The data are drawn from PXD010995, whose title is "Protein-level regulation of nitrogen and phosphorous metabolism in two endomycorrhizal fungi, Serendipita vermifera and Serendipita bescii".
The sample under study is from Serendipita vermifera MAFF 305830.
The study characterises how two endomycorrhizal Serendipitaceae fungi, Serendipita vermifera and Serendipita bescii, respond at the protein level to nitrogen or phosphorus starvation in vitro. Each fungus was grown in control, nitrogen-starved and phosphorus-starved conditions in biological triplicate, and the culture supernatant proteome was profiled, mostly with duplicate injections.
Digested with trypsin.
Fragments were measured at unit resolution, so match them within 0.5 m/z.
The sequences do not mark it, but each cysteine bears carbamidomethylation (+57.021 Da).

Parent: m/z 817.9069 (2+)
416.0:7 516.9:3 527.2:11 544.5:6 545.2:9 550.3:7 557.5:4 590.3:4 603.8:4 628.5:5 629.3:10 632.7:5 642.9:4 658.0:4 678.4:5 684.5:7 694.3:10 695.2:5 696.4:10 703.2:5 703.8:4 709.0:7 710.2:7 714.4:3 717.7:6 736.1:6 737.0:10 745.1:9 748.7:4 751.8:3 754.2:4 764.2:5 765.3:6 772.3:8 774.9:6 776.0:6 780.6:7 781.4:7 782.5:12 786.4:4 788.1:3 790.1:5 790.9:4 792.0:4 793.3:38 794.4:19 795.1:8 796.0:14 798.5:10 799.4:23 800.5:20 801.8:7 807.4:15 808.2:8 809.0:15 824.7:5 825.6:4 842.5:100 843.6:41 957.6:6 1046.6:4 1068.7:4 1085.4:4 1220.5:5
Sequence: TFEGDQDPGVQSVKK
Conf.: 99%
Modified residues: none; Chemical formula: C70H111N19O26; Cleavages seen: 7 of 14; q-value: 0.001; Protein match: Transaldolase (M408DRAFT_67204, A0A0C2XL39); Residues: 195-209; Protein's organism: Serendipita vermifera; Precursor neutral mass: 1633.799 Da
Explained peaks: 842.5: y8; 843.6: y8 iso1; 793.3: b7; 794.4: b7 iso1; 809.0: precursor-H2O^2; 629.3: y12^2; 694.3: y13^2; 745.1: b14^2; 550.3: b5; 957.6: y9; 678.4: b6; 1046.6: b10; 1068.7: y10-NH3